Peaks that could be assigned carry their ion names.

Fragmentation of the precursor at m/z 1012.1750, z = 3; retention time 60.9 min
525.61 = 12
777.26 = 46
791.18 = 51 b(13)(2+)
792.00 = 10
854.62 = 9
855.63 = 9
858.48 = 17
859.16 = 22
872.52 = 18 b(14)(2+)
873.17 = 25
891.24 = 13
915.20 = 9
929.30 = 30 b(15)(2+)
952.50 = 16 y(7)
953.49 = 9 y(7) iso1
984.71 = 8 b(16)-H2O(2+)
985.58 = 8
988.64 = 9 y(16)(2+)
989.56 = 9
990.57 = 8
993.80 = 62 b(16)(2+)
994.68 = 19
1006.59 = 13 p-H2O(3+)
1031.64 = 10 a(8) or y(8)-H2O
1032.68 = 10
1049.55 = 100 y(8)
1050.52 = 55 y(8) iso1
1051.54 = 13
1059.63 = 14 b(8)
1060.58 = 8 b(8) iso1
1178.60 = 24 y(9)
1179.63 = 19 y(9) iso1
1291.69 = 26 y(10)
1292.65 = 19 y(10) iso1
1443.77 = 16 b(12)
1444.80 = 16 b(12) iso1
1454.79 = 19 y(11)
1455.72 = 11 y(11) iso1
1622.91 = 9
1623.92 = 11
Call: RKPQIIC[Carbamidomethyl]YPETGHYIEPPYFPLC[Carbamidomethyl]R
Match confidence: 0.90
PTMs: carbamidomethylation on C7 and carbamidomethylation on C23
Chemical formula: C140H208N36O36S2
Cleavages seen: 7 of 23
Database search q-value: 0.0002
Precursor neutral mass: 3033.503 Da
Stretches of unproven order: R1-Y8, P9-G12, P18-R24

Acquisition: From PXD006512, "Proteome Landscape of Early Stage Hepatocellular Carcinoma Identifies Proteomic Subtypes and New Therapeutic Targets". The specimen is from Homo sapiens. Digestion protease: trypsin. Acquisition details: instrument Orbitrap Fusion, fragmentation HCD. Low-resolution MS/MS; allow 0.5 m/z on fragment masses.